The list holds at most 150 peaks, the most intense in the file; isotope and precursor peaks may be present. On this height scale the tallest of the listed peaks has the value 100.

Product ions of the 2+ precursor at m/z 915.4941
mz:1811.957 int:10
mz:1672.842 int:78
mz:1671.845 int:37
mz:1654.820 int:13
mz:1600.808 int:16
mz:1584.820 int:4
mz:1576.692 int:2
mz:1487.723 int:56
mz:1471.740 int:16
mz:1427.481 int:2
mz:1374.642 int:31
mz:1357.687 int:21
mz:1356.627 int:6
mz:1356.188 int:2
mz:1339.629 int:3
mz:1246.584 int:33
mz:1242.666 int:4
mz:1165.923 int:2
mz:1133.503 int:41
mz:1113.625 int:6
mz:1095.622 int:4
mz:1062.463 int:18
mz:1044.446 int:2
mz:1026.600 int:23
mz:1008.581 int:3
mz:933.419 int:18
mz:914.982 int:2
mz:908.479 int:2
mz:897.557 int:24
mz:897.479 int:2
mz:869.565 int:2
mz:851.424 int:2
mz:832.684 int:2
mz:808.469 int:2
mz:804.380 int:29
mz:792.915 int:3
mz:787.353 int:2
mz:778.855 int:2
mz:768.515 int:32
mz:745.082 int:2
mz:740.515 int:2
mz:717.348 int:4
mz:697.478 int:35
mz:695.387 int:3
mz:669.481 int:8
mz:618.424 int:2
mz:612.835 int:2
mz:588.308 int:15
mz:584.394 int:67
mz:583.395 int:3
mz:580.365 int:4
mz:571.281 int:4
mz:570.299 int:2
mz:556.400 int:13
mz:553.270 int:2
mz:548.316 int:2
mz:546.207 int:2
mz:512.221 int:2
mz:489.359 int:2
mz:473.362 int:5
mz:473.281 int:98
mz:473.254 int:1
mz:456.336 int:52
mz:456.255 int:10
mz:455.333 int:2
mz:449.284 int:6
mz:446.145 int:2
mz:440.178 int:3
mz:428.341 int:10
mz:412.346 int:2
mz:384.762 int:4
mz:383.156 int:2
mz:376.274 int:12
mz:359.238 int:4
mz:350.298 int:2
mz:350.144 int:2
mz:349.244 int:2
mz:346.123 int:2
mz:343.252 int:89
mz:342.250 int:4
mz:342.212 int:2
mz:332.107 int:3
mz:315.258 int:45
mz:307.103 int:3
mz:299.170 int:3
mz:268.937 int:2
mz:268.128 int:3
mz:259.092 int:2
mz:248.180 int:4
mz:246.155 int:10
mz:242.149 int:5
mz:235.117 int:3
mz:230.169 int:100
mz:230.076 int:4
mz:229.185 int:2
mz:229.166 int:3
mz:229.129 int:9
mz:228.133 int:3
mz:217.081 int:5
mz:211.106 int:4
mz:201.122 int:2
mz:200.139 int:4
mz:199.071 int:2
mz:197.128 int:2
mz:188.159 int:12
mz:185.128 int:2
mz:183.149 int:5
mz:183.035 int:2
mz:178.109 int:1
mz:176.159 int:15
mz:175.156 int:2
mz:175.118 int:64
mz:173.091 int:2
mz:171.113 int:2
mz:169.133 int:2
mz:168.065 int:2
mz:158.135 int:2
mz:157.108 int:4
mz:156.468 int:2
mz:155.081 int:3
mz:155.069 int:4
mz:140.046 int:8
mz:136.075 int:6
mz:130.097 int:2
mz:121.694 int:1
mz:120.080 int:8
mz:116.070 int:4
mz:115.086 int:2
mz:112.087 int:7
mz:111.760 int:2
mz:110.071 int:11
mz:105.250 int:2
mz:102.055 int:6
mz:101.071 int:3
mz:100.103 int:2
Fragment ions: {"175.118": "y1 +R", "246.155": "y2 +A", "359.238": "y3 +I", "473.281": "y4 +N", "588.308": "y5 +D", "717.348": "y6 +E", "804.380": "y7 +S", "933.419": "y8 +E", "1062.463": "y9 +E", "1133.503": "y10 +A", "1246.584": "y11 +L", "1374.642": "y12 +Q", "1487.723": "y13 +L", "343.252": "b1 +[+229.1629]-L", "456.336": "b2 +L", "584.394": "b3 +Q", "697.478": "b4 +L", "768.515": "b5 +A", "897.557": "b6 +E", "1026.600": "b7 +E", "1113.625": "b8 +S", "1242.666": "b9 +E", "1357.687": "b10 +D", "1471.740": "b11 +N", "1584.820": "b12 +I", "157.108": "y1-H2O", "229.129": "y2-NH3", "342.212": "y3-NH3", "456.255": "y4-NH3", "570.299": "y5-H2O", "571.281": "y5-NH3", "787.353": "y7-NH3", "1044.446": "y9-H2O", "1356.627": "y12-H2O", "1008.581": "b7-H2O", "1095.622": "b8-H2O", "315.258": "a1", "428.341": "a2", "556.400": "a3", "669.481": "a4", "740.515": "a5", "869.565": "a6", "185.128": "LA internal", "199.071": "ES-H2O internal", "200.139": "NI-CO internal", "217.081": "ES internal", "228.133": "NI internal", "230.076": "DN internal", "242.149": "LQ internal", "259.092": "EE internal", "299.170": "NIA internal", "332.107": "SED internal", "346.123": "EES internal", "101.071": "imm. Q", "102.055": "imm. E", "112.087": "imm. R-NH3", "230.169": "cleaved tag"}
Potential peptides: {"[+229.1629]-LLQLAEESEDNIAR": "confident"}
Formula: C75[13C]4H133N20[15N]O28
Mass error: +0.2 ppm
Share of listed intensity explained: 74%
Bond coverage: 13 of 13
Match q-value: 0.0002
Organism: Nematostella vectensis
Order taken from the database: none

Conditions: Species of origin: Nematostella vectensis. The study defines the extracellular matrix proteome (matrisome) of the sea anemone Nematostella vectensis and how it changes across life stages. Decellularized mesoglea from planula larvae (3 dpf), primary polyps (10 dpf) and adults was analysed in biological triplicates by TMT9plex quantitative proteomics with high pH fractionation. Sample details: material: decellularized mesoglea (extracellular matrix). Enzymatic digestion was performed using trypsin. Analysis was carried out on Q Exactive.